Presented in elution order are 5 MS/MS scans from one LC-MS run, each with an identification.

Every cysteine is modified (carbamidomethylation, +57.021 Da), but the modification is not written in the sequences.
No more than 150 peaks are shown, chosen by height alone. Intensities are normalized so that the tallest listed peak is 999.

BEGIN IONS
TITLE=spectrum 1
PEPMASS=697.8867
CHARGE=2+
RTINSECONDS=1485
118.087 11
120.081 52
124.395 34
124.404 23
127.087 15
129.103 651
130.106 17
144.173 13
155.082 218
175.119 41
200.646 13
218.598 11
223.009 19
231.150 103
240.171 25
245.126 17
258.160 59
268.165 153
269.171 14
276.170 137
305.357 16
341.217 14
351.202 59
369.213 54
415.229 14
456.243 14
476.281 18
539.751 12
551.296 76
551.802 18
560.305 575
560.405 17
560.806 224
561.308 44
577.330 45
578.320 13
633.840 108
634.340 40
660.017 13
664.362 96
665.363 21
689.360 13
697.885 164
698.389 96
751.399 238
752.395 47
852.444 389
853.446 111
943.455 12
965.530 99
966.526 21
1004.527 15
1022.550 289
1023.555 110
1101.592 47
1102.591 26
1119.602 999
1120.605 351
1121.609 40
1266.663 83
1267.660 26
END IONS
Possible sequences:
  KFPGLTSSTTLSR [near certain]
Theoretical neutral mass: 1393.7565 Da
Backbone bonds with an ion: 10 of 12
Identified fragments:
* 120.081 = immonium F
* 127.087 = internal PG-CO
* 155.082 = internal PG
* 175.119 = y1
* 245.126 = y2-NH3
* 258.160 = b2-H2O
* 268.165 = internal PGL
* 269.171 = internal PGL 13C
* 276.170 = b2
* 369.213 = internal PGLT
* 456.243 = internal PGLTS
* 476.281 = y4
* 551.296 = y11-H2O++
* 551.802 = y11-H2O++ 13C
* 560.305 = y11++
* 560.806 = y11++ 13C
* 561.308 = y11++ 13C2
* 577.330 = y5
* 633.840 = y12++
* 634.340 = y12++ 13C
* 664.362 = y6
* 665.363 = y6 13C
* 697.885 = precursor++
* 698.389 = precursor++ 13C
* 751.399 = y7
* 752.395 = y7 13C
* 852.444 = y8
* 853.446 = y8 13C
* 965.530 = y9
* 966.526 = y9 13C
* 1004.527 = y10-H2O
* 1022.550 = y10
* 1023.555 = y10 13C
* 1101.592 = y11-H2O
* 1102.591 = y11-H2O 13C
* 1119.602 = y11
* 1120.605 = y11 13C
* 1121.609 = y11 13C2
* 1266.663 = y12
* 1267.660 = y12 13C

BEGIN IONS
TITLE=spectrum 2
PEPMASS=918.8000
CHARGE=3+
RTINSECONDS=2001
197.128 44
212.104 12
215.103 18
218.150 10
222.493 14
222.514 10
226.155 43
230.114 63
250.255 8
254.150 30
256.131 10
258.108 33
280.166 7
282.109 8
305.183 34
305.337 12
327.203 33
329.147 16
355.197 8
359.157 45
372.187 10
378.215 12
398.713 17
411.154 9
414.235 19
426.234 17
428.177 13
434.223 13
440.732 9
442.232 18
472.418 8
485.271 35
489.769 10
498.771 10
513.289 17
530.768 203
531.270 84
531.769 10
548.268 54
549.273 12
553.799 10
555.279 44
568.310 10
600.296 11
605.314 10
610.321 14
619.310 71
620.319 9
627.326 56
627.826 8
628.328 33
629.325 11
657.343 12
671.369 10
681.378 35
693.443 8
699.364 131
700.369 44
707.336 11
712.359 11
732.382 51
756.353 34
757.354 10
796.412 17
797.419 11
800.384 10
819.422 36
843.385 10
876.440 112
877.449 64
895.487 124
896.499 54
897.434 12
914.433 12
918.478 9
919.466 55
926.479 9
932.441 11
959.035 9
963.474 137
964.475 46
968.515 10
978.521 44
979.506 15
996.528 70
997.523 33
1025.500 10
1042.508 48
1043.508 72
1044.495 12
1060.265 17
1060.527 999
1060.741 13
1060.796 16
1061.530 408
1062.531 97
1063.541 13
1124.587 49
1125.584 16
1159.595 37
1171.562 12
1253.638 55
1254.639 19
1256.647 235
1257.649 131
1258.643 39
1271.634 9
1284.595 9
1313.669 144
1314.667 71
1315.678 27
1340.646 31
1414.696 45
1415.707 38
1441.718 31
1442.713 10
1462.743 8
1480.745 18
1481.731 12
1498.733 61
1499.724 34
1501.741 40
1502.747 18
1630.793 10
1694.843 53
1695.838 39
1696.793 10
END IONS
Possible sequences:
  VDLGKDAPVTQESTGPVPSGSLANESAK [near certain]
Theoretical neutral mass: 2753.3719 Da
Backbone bonds with an ion: 21 of 27
Identified fragments:
* 197.128 = internal PV
* 212.104 = internal TQ-H2O
* 215.103 = b2
* 218.150 = y2
* 230.114 = internal TQ
* 254.150 = internal GPV
* 256.131 = internal TGP
* 258.108 = internal QE
* 305.183 = y3
* 329.147 = internal PSGS
* 355.197 = internal TGPV
* 359.157 = internal TQE
* 372.187 = internal GKDA
* 398.713 = b8++
* 414.235 = internal DLGK
* 426.234 = internal PVTQ
* 434.223 = y4
* 442.232 = internal PSGSL
* 489.769 = b10-H2O++
* 498.771 = b10++
* 530.768 = y11++
* 531.270 = y11++ 13C
* 531.769 = y11++ 13C2
* 548.268 = y5
* 549.273 = y5 13C
* 553.799 = b11-H2O++
* 555.279 = internal PVTQE
* 610.321 = b6-H2O
* 619.310 = y6
* 620.319 = y6 13C
* 627.326 = b12++
* 627.826 = b12++ 13C
* 657.343 = y14++
* 671.369 = a7
* 699.364 = b7
* 700.369 = b7 13C
* 712.359 = b14-H2O++
* 732.382 = y7
* 796.412 = b8
* 797.419 = b8 13C
* 819.422 = y8
* 876.440 = y9
* 877.449 = y9 13C
* 895.487 = b9
* 963.474 = y10
* 964.475 = y10 13C
* 978.521 = b10-H2O
* 979.506 = b10-NH3
* 996.528 = b10
* 1042.508 = y11-H2O
* 1043.508 = y11-NH3
* 1060.527 = y11
* 1061.530 = y11 13C
* 1062.531 = y11 13C2
* 1063.541 = y11 13C3
* 1124.587 = b11
* 1125.584 = b11 13C
* 1159.595 = y12
* 1253.638 = b12
* 1254.639 = b12 13C
* 1256.647 = y13
* 1257.649 = y13 13C
* 1258.643 = y13 13C2
* 1313.669 = y14
* 1314.667 = y14 13C
* 1315.678 = y14 13C2
* 1414.696 = y15
* 1415.707 = y15 13C
* 1441.718 = b14
* 1442.713 = b14 13C
* 1480.745 = b15-H2O
* 1498.733 = b15
* 1499.724 = b15 13C
* 1501.741 = y16
* 1502.747 = y16 13C
* 1630.793 = y17
* 1694.843 = b17
* 1695.838 = b17 13C

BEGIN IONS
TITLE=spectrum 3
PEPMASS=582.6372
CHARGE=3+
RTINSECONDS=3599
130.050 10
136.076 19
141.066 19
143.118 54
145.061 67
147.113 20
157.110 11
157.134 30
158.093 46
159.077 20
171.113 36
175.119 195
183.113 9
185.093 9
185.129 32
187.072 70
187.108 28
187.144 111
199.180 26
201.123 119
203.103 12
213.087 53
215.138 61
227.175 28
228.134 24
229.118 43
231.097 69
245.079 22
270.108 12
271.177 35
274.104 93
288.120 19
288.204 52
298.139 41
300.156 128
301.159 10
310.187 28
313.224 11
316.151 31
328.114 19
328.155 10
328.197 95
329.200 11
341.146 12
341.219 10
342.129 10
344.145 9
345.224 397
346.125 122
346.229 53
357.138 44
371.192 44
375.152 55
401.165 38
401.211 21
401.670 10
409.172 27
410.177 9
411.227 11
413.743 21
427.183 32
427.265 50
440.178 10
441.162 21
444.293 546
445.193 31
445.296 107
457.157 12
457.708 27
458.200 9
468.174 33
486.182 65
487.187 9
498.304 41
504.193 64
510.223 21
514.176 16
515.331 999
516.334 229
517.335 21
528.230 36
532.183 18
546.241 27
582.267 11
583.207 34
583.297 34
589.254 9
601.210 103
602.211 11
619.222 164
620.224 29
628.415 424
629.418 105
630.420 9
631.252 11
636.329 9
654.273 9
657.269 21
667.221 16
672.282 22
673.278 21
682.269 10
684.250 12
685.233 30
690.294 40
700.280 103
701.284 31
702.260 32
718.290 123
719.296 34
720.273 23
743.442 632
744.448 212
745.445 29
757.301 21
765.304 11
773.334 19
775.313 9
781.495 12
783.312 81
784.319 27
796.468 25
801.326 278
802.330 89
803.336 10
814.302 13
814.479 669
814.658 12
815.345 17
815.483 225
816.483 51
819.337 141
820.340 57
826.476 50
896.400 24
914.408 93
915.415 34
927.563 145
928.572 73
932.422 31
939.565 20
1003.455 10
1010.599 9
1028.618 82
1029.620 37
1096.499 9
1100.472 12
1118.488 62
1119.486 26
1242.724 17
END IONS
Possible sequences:
  SGETEDVTIADIAVGLR [near certain]
Theoretical neutral mass: 1744.8843 Da
Backbone bonds with an ion: 15 of 16
Identified fragments:
* 143.118 = internal AV-CO
* 145.061 = b2
* 157.110 = y1-H2O
* 157.134 = internal IA-CO
* 158.093 = y1-NH3
* 159.077 = internal GE-CO
* 171.113 = internal AV
* 175.119 = y1
* 183.113 = internal VT-H2O
* 185.129 = internal IA
* 187.072 = internal GE
* 187.144 = internal TI-CO
* 201.123 = internal VT
* 203.103 = internal ET-CO
* 213.087 = internal ET-H2O
* 215.138 = internal TI
* 228.134 = internal AVG
* 229.118 = internal DI
* 231.097 = internal ET
* 245.079 = internal ED
* 270.108 = internal GET-H2O
* 271.177 = y2-NH3
* 274.104 = b3
* 288.120 = internal GET
* 288.204 = y2
* 298.139 = internal DVT-H2O
* 300.156 = internal IAD
* 301.159 = internal IAD 13C
* 316.151 = internal DVT
* 328.114 = internal TED-H2O
* 328.197 = y3-NH3
* 329.200 = y3-NH3 13C
* 341.219 = internal IAVG
* 344.145 = internal EDV
* 345.224 = y3
* 346.125 = internal TED
* 346.229 = y3 13C
* 357.138 = b4-H2O
* 371.192 = internal ADIA
* 375.152 = b4
* 427.265 = y4-NH3
* 444.293 = y4
* 445.193 = internal TEDV
* 445.296 = y4 13C
* 486.182 = b5-H2O
* 487.187 = b5-H2O 13C
* 498.304 = y5-NH3
* 504.193 = b5
* 515.331 = y5
* 516.334 = y5 13C
* 517.335 = y5 13C2
* 601.210 = b6-H2O
* 602.211 = b6-H2O 13C
* 619.222 = b6
* 620.224 = b6 13C
* 628.415 = y6
* 629.418 = y6 13C
* 630.420 = y6 13C2
* 690.294 = a7
* 700.280 = b7-H2O
* 701.284 = b7-H2O 13C
* 718.290 = b7
* 719.296 = b7 13C
* 743.442 = y7
* 744.448 = y7 13C
* 745.445 = y7 13C2
* 796.468 = y8-H2O
* 801.326 = b8-H2O
* 802.330 = b8-H2O 13C
* 803.336 = b8-H2O 13C2
* 814.479 = y8
* 815.483 = y8 13C
* 816.483 = y8 13C2
* 819.337 = b8
* 820.340 = b8 13C
* 914.408 = b9-H2O
* 915.415 = b9-H2O 13C
* 927.563 = y9
* 928.572 = y9 13C
* 932.422 = b9
* 1003.455 = b10
* 1010.599 = y10-H2O
* 1028.618 = y10
* 1029.620 = y10 13C
* 1100.472 = b11-H2O
* 1118.488 = b11
* 1119.486 = b11 13C

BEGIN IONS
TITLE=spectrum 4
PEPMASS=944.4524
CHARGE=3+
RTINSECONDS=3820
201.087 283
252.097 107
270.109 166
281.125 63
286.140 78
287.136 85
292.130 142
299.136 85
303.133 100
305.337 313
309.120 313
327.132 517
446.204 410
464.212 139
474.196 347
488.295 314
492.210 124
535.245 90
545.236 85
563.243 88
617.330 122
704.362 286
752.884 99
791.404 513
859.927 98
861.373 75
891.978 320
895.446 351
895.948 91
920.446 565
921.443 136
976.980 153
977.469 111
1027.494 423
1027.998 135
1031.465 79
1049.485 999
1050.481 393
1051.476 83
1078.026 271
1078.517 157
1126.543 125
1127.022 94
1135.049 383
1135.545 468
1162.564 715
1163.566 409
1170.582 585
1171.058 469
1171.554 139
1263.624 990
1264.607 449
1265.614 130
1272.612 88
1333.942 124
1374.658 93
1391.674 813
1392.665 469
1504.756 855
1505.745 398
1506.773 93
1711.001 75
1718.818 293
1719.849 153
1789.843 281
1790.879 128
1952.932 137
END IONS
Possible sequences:
  EASGFANTTYADVLQTIEESSEGGAKR [near certain]
Theoretical neutral mass: 2830.3257 Da
Backbone bonds with an ion: 19 of 26
Identified fragments:
* 201.087 = b2
* 270.109 = b3-H2O
* 286.140 = internal ADV
* 287.136 = internal ANT
* 292.130 = internal SGF
* 327.132 = b4-H2O
* 464.212 = a5
* 474.196 = b5-H2O
* 488.295 = y5
* 492.210 = b5
* 545.236 = b6-H2O
* 563.243 = b6
* 617.330 = y6
* 704.362 = y7
* 752.884 = y14++
* 791.404 = y8
* 859.927 = y16++
* 861.373 = b9-H2O
* 895.446 = y17++
* 895.948 = y17++ 13C
* 920.446 = y9
* 921.443 = y9 13C
* 976.980 = y18++
* 1027.494 = y19++
* 1027.998 = y19++ 13C
* 1031.465 = y10-H2O
* 1049.485 = y10
* 1050.481 = y10 13C
* 1051.476 = y10 13C2
* 1078.026 = y20++
* 1126.543 = y21-NH3++
* 1135.049 = y21++
* 1135.545 = y21++ 13C
* 1162.564 = y11
* 1163.566 = y11 13C
* 1170.582 = y22++
* 1263.624 = y12
* 1272.612 = y24++
* 1374.658 = y13-NH3
* 1391.674 = y13
* 1504.756 = y14
* 1718.818 = y16
* 1952.932 = y18

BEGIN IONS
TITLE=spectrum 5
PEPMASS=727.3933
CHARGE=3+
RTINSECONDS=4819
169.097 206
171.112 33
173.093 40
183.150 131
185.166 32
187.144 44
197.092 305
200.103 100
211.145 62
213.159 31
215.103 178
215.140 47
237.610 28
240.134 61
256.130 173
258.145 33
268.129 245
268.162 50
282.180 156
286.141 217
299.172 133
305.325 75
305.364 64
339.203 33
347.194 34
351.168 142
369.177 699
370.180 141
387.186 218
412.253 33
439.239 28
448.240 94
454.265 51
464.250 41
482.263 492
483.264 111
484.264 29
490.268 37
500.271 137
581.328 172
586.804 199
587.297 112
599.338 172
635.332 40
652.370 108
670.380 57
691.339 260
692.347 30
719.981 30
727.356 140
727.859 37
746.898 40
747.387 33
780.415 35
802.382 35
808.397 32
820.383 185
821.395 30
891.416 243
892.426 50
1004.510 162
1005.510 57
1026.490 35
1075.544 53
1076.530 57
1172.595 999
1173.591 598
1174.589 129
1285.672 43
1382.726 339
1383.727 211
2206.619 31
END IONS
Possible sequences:
  [Acetyl]-ATATIVAQPLPALAEGWTAEK [near certain]
Theoretical neutral mass: 2179.1525 Da
Backbone bonds with an ion: 16 of 20
Identified fragments:
* 169.097 = internal PA
* 171.112 = internal VA
* 173.093 = internal TA
* 183.150 = internal PL-CO
* 185.166 = internal IV-CO
* 187.144 = internal TI-CO
* 197.092 = b2-H2O
* 200.103 = internal AQ
* 211.145 = internal PL
* 213.159 = internal IV
* 215.103 = b2
* 215.140 = internal TI
* 258.145 = a3
* 268.129 = b3-H2O
* 282.180 = internal LPA
* 286.141 = b3
* 299.172 = internal VAQ
* 339.203 = internal QPL
* 347.194 = y3
* 369.177 = b4-H2O
* 370.180 = b4-H2O 13C
* 387.186 = b4
* 412.253 = internal IVAQ
* 448.240 = y4
* 482.263 = b5-H2O
* 483.264 = b5-H2O 13C
* 484.264 = b5-H2O 13C2
* 500.271 = b5
* 581.328 = b6-H2O
* 586.804 = y11++
* 599.338 = b6
* 652.370 = b7-H2O
* 670.380 = b7
* 691.339 = y6
* 692.347 = y6 13C
* 746.898 = y14-H2O++
* 747.387 = y14-NH3++
* 780.415 = b8-H2O
* 802.382 = y7-H2O
* 820.383 = y7
* 891.416 = y8
* 892.426 = y8 13C
* 1004.510 = y9
* 1005.510 = y9 13C
* 1075.544 = y10
* 1172.595 = y11
* 1173.591 = y11 13C
* 1174.589 = y11 13C2
* 1285.672 = y12
* 1382.726 = y13
* 1383.727 = y13 13C

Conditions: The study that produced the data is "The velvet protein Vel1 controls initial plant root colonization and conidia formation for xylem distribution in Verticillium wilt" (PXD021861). The sample is from Verticillium dahliae JR2. Sample details: strain: JR2; material: vegetative mycelium; medium: potato dextrose medium; time: 72 h growth; extract: GFP-Trap affinity pull-down eluate. The digest was prepared with trypsin. MS instrument: Q Exactive HF | fragmentation: HCD.